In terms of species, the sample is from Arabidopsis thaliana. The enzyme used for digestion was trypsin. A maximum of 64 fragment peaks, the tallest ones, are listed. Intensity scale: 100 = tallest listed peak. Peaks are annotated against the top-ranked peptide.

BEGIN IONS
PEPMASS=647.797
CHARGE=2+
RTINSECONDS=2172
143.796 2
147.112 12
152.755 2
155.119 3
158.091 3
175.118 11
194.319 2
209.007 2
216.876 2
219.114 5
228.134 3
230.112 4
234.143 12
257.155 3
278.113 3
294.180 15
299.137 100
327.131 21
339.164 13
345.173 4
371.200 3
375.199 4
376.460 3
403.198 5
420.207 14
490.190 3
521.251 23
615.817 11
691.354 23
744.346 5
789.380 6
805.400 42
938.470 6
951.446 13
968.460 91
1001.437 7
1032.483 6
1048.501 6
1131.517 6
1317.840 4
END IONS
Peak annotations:
y1 +K	147.112
y2 +S	234.143
y4 +GE	420.207
y5 +T	521.251
y7 +GL	691.354
y8 +N	805.400
y8^2	403.198
y9 +Y	968.460
y10 +Y	1131.517
b2 +YY	327.131
b3 +Y	490.190
y3-H2O	345.173
y9-NH3	951.446
a2	299.137
int(YN)	278.113
Possible peptides:
- YYYNGLTGESK - fairly high, 90%
Modifications: none | Calculated monoisotopic mass: 1293.5877 Da | Explained intensity: 74% | Bonds covered: 8 of 10 | Precursor neutral mass: 1293.579 Da